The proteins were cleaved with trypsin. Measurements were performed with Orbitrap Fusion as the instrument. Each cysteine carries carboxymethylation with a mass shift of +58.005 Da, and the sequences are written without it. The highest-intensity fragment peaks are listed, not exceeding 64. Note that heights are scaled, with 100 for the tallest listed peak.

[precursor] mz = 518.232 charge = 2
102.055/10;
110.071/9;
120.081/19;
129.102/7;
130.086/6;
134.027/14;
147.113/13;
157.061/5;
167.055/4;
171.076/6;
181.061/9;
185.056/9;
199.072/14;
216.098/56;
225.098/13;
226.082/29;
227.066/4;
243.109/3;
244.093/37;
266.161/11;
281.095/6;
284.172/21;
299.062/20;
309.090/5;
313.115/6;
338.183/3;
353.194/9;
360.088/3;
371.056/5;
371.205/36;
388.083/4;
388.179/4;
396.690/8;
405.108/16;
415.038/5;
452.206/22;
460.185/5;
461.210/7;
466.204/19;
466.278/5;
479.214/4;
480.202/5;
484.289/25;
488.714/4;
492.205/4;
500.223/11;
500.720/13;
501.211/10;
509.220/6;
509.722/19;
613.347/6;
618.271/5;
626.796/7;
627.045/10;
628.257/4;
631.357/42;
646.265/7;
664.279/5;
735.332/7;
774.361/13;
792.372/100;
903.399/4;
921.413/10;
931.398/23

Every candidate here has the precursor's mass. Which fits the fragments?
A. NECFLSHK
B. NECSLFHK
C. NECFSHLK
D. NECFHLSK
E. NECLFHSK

A = NECFLSHK.

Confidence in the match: almost certain, 99%
Peak annotations: 102.055 = E immonium, 110.071 = H immonium, 120.081 = F immonium, 129.102 = y1-H2O+, 130.086 = y1-NH3+, 147.113 = y1+, 216.098 = a2+, 225.098 = int SH, 226.082 = b2-H2O+, 227.066 = b2-NH3+, 244.093 = b2+, 266.161 = y2-H2O+, 281.095 = int CF-CO, 284.172 = y2+, 309.090 = int CF, 338.183 = int LSH, 353.194 = y3-H2O+, 371.205 = y3+, 388.083 = b3-NH3+, 388.179 = y6-NH3++, 396.690 = y6++, 405.108 = b3+, 452.206 = y7-H2O++, 461.210 = y7++, 466.278 = y4-H2O+, 484.289 = y4+, 509.722 = parent-NH3++, 613.347 = y5-H2O+, 631.357 = y5+, 774.361 = y6-H2O+, 792.372 = y6+, 903.399 = y7-H2O+, 921.413 = y7+